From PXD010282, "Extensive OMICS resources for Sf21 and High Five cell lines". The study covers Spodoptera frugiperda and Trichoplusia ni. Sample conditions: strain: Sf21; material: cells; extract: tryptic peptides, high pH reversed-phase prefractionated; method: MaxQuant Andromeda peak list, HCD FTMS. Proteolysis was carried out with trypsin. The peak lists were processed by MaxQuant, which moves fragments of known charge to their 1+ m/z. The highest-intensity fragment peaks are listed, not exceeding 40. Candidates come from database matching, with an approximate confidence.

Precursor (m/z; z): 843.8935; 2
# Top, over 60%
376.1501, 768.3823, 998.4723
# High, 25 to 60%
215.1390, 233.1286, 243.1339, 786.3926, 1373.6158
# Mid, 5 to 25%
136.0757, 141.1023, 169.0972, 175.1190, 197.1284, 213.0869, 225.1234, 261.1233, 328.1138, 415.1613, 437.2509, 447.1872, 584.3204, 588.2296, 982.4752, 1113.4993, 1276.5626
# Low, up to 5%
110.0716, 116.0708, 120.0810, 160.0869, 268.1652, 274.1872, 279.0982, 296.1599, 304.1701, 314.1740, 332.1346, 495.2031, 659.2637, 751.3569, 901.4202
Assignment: ELAPYDPDW(ox)FYVR
Confidence: very likely, 90%
Mods: oxidation on W9
Theoretical neutral mass: 1685.7726 Da
Matched intensity: 80%
Backbone bonds with an ion: 11 of 12
Observed mass: 1685.772 Da
Ion assignments: 120.08: imm(F), 136.08: imm(Y), 141.10: int. AP-28, 169.10: int. AP, 175.12: y1, 213.09: int. DP, 215.14: a2, 225.12: b2-18, 233.13: int. PY-28, 243.13: b2, 261.12: int. PY, 274.19: y2, 279.10: int. YD, 296.16: b3-18, 314.17: b3, 328.11: int. DPD, 376.15: int. PYD, 415.16: int. PDW(ox), 437.25: y3, 447.19: int. APYD, 584.32: y4, 588.23: int. PYDPD, 786.39: y5, 901.42: y6, 998.47: y7, 1113.50: y8, 1276.56: y9, 1373.62: y10